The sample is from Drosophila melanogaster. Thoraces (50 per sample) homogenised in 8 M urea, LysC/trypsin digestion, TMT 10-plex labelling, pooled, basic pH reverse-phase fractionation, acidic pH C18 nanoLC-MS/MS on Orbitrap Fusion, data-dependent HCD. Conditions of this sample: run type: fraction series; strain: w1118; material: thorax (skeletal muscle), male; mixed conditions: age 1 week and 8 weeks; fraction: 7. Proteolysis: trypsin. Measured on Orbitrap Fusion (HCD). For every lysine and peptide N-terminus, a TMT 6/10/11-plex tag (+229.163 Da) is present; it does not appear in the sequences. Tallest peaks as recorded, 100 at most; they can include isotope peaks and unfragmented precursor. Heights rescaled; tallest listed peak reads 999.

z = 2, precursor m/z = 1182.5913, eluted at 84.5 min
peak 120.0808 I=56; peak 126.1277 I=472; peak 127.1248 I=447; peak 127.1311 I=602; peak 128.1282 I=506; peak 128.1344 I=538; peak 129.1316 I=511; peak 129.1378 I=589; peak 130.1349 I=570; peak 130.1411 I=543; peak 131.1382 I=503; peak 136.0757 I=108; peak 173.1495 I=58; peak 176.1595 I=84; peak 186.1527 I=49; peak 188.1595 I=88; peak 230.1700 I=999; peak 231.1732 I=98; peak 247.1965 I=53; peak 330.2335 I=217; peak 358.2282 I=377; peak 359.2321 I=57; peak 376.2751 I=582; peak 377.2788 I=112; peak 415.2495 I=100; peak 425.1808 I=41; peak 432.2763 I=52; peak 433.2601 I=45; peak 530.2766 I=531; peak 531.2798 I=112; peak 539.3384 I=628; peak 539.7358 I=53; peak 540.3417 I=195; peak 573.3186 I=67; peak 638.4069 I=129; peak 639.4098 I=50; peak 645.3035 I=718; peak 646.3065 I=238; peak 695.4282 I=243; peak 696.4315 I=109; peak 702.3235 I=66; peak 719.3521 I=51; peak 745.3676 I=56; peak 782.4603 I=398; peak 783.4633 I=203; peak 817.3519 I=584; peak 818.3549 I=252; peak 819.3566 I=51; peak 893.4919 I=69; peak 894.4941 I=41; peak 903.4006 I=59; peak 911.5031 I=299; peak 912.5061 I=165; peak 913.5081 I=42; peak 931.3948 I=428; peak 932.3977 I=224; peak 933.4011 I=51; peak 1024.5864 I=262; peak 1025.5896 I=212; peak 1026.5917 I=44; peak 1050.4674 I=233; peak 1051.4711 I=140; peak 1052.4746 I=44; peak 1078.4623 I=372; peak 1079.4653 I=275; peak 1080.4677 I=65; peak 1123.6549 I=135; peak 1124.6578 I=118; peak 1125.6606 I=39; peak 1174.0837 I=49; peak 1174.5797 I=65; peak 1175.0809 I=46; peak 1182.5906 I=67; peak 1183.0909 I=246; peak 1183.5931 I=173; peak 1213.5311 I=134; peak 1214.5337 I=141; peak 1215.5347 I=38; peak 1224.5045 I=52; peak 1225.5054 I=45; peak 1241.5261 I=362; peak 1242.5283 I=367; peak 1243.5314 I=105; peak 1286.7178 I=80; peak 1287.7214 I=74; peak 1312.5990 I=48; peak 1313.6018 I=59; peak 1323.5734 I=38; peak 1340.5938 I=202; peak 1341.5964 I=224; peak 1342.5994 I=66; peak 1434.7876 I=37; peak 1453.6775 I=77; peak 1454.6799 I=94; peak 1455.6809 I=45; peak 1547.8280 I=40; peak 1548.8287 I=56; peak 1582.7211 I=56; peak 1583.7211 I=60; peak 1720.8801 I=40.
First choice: QGDDGDNFYVIESGVYK (0.99)
Modified residues: only the fixed ones
Calculated mass: 2363.1687 Da
Bond coverage: 16 of 16
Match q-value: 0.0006
From protein: cAMP-dependent protein kinase type II regulatory subunit (Pka-R2, P81900)
Residues: 154-170
Species: Drosophila melanogaster
Measured neutral mass: 2363.168 Da
Order not shown by the fragments: none
Peak annotations: F immonium 120.0808; reporter 126.1277; reporter 127.1248; reporter 127.1311; reporter 128.1282; reporter 128.1344; reporter 129.1316; reporter 129.1378; reporter 130.1349; reporter 130.1411; reporter 131.1382; Y immonium 136.0757; intact tag 230.1700; intact tag 13C 231.1732; a1 330.2335; b1 358.2282; b1 13C 359.2321; y1 376.2751; y1 13C 377.2788; b2 415.2495; internal NFY 425.1808; b3 530.2766; b3 13C 531.2798; y2 539.3384; y2 13C 540.3417; y3 638.4069; y3 13C 639.4098; b4 645.3035; b4 13C 646.3065; y4 695.4282; y4 13C 696.4315; b5 702.3235; y5 782.4603; y5 13C 783.4633; b6 817.3519; b6 13C 818.3549; b6 13C2 819.3566; y6-H2O 893.4919; y6-H2O 13C 894.4941; a7 903.4006; y6 911.5031; y6 13C 912.5061; y6 13C2 913.5081; b7 931.3948; b7 13C 932.3977; b7 13C2 933.4011; y7 1024.5864; y7 13C 1025.5896; y7 13C2 1026.5917; a8 1050.4674; a8 13C 1051.4711; a8 13C2 1052.4746; b8 1078.4623; b8 13C 1079.4653; b8 13C2 1080.4677; y8 1123.6549; y8 13C 1124.6578; y8 13C2 1125.6606; precursor-NH3++ 1174.0837; precursor-NH3++ 13C 1174.5797; precursor-NH3++ 13C2 1175.0809; precursor++ 1182.5906; a9 1213.5311; a9 13C 1214.5337; a9 13C2 1215.5347; b9-NH3 1224.5045; b9-NH3 13C 1225.5054; b9 1241.5261; b9 13C 1242.5283; b9 13C2 1243.5314; y9 1286.7178; y9 13C 1287.7214; a10 1312.5990; a10 13C 1313.6018; b10-NH3 1323.5734; b10 1340.5938; b10 13C 1341.5964; b10 13C2 1342.5994; b11 1453.6775; b11 13C 1454.6799; b11 13C2 1455.6809; y11 1547.8280; y11 13C 1548.8287; b12 1582.7211; b12 13C 1583.7211